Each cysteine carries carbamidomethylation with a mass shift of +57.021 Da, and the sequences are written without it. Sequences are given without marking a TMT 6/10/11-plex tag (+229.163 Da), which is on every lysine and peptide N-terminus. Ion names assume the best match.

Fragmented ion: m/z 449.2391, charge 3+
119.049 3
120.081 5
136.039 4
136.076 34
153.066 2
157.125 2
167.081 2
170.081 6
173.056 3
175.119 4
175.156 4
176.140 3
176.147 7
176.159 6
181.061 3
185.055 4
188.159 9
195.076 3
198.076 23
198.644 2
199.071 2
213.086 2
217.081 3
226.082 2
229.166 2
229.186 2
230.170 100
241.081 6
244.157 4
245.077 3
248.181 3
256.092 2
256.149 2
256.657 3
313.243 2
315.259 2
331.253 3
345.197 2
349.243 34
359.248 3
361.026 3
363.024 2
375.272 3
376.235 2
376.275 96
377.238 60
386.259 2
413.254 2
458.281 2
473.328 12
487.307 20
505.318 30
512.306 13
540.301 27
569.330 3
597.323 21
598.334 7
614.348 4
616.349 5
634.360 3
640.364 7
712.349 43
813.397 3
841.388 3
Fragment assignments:
376.275 → y1 +K
505.318 → y2 +E
634.360 → y3 +E
377.238 → b1 +F
540.301 → b2 +Y
597.323 → b3 +G
712.349 → b4 +D
841.388 → b5 +E
359.248 → y1-NH3
487.307 → y2-H2O
244.157 → y2-H2O++
616.349 → y3-H2O
349.243 → a1
512.306 → a2
569.330 → a3
813.397 → a5
173.056 → internal GD
217.081 → internal DE-CO
245.077 → internal DE
120.081 → immonium F
136.076 → immonium Y
230.170 → intact tag
Matches:
1. FYGDEEK | 0.99
Formula: C56[13C]8H94N10[15N]2O19; Calculated monoisotopic mass: 1344.6967 Da; Precursor error: -0.9 ppm; Cleavages seen: 6 of 6; Protein match: Calreticulin (CALR, P27797); Residues: 56-62; Species: Homo sapiens; Order taken from the database: none

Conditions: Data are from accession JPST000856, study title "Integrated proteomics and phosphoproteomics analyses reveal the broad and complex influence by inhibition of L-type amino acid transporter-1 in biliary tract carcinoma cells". The sample was sourced from Homo sapiens. Sample details: strain: KKU-213; material: biliary tract cancer cells; extract: whole proteome. Proteolysis was carried out with trypsin. These spectra were measured on Q Exactive.